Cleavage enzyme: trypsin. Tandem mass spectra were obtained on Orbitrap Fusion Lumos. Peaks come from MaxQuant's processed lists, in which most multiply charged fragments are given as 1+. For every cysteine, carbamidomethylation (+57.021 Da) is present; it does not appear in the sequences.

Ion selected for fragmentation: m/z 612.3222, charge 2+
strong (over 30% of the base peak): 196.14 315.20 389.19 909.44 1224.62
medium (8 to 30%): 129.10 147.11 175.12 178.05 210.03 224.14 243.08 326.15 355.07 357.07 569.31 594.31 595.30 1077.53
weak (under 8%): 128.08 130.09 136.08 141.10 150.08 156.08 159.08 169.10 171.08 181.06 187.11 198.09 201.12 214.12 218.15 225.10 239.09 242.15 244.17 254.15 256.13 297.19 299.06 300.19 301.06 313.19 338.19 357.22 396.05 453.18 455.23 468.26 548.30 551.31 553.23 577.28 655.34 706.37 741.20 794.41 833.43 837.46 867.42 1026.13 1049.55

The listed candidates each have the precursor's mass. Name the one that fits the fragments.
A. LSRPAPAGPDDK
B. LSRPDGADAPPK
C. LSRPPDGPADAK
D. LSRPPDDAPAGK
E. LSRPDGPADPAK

Answer: E

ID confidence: high, 99%
Peak labels: [(147.11, "y1"), (218.15, "y2"), (315.20, "y3"), (655.34, "y7"), (867.42, "y9"), (201.12, "b2"), (357.22, "b3"), (569.31, "b5"), (794.41, "b8"), (909.44, "b9"), (1077.53, "b11"), (129.10, "y1-H2O"), (130.09, "y1-NH3"), (297.19, "y3-H2O"), (553.23, "PDGPAD internal")]